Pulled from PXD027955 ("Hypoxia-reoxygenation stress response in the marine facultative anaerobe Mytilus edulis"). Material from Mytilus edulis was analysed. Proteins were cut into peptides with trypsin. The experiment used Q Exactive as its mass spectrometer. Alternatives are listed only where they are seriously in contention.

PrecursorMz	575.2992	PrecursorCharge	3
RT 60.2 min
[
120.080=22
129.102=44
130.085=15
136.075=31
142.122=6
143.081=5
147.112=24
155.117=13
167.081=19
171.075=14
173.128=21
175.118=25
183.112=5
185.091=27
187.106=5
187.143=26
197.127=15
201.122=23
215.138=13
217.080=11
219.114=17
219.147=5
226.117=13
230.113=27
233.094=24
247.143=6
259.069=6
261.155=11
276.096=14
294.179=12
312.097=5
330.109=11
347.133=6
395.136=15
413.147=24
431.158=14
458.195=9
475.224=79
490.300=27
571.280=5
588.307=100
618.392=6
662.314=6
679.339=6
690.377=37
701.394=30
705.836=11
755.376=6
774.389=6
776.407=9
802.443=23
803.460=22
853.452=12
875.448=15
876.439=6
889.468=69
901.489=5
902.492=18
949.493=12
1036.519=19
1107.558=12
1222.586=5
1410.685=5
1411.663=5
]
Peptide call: ITVSTDASSEDKPVFK
Probability: 99%
Alternative assignments: none
PTMs: none
Calculated mass: 1722.8676 Da
Bonds covered: 12 of 15
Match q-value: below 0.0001
Protein match: G-protein coupled receptors family 1 profile domain-containing protein (MEDL_23405, A0A8S3RS92)
Organism: Mytilus edulis
Ions assigned: 147.11 [y1], 294.18 [y2], 197.13 [y3++], 490.30 [y4], 618.39 [y5], 949.49 [y8], 1036.52 [y9], 1107.56 [y10], 1222.59 [y11], 662.31 [y12++], 705.84 [y13++], 755.38 [y14++], 215.14 [b2], 129.10 [y1-H2O], 130.09 [y1-NH3], 187.14 [a2], 120.08 [immonium F]